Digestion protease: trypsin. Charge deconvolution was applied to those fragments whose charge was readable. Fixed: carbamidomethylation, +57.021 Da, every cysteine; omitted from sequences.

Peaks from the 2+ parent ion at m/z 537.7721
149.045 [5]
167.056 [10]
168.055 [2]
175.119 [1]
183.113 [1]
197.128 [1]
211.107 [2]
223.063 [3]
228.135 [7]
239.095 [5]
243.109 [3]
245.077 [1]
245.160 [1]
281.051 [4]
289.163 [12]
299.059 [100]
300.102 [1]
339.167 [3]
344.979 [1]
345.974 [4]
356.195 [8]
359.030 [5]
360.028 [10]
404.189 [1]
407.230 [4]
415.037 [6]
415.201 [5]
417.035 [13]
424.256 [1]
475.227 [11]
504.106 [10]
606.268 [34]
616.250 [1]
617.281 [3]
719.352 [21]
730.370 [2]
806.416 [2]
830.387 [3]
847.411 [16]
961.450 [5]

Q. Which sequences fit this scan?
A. LNQIMADNR
Reliability: 99%

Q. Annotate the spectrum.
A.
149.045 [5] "unassigned"
167.056 [10] "unassigned"
168.055 [2] "unassigned"
175.119 [1] "y1"
183.113 [1] "unassigned"
197.128 [1] "unassigned"
211.107 [2] "b2-NH3"
223.063 [3] "unassigned"
228.135 [7] "b2"
239.095 [5] "unassigned"
243.109 [3] "unassigned"
245.077 [1] "unassigned"
245.160 [1] "unassigned"
281.051 [4] "unassigned"
289.163 [12] "y2"
299.059 [100] "unassigned"
300.102 [1] "unassigned"
339.167 [3] "b3-NH3"
344.979 [1] "unassigned"
345.974 [4] "unassigned"
356.195 [8] "b3"
359.030 [5] "unassigned"
360.028 [10] "unassigned"
404.189 [1] "y3"
407.230 [4] "unassigned"
415.037 [6] "unassigned"
415.201 [5] "y7-H2O²⁺"
417.035 [13] "unassigned"
424.256 [1] "unassigned"
475.227 [11] "y4"
504.106 [10] "unassigned"
606.268 [34] "y5"
616.250 [1] "unassigned"
617.281 [3] "unassigned"
719.352 [21] "y6"
730.370 [2] "unassigned"
806.416 [2] "unassigned"
830.387 [3] "y7-NH3"
847.411 [16] "y7"
961.450 [5] "y8"

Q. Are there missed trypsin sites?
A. Count: 0.

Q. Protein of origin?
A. Rho-associated protein kinase let-502 (LOC118273703, A0A9R0DTQ2, Spodoptera frugiperda), residues 641 to 649; the same sequence is also encoded elsewhere (other genes: 1).